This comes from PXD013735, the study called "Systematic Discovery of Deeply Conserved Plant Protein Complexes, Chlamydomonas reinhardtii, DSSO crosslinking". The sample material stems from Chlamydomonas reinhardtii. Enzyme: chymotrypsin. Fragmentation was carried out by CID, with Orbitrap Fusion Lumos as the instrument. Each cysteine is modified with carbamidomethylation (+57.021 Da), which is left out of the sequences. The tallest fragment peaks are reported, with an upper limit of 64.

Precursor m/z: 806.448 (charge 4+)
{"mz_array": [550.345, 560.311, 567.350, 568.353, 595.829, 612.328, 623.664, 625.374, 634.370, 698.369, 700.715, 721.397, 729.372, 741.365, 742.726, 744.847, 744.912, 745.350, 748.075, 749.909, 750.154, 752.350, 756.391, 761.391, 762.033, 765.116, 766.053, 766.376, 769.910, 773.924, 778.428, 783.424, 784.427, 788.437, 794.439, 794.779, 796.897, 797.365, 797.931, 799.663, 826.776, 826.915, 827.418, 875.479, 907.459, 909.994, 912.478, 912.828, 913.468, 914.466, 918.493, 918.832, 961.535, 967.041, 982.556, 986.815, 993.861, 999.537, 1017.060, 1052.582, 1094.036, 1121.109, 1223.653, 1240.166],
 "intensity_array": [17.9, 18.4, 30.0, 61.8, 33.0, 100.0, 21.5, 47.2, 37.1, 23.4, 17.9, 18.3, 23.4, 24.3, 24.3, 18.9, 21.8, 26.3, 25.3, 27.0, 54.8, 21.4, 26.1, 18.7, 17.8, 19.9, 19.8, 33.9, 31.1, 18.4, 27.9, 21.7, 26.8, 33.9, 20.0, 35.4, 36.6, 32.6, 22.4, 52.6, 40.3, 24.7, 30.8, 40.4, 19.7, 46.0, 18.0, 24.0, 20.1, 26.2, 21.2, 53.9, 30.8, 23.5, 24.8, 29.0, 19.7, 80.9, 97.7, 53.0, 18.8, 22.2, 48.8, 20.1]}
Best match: IIDKEGVVQHATINNLAFGRSVDETKRVL, highly likely, 90%
Modifications: none; Molecular formula: C141H236N42O44; Calculated monoisotopic mass: 3221.7521 Da; Intensity explained: 28%; Cleavages seen: 9 of 28; Observed mass: 3221.763 Da
Marked peaks:
mz,ion
909.994,y_16(2+)
1017.060,y_18(2+)
1052.582,y_19(2+)
1121.109,y_20(2+)
875.479,y_24(3+)
918.493,y_25(3+)
999.537,y_27(3+)
982.556,b_9
560.311,b_10(2+)
595.829,b_11(2+)
788.437,b_22(3+)
826.776,b_23(3+)
918.832,y_25(3+) isotope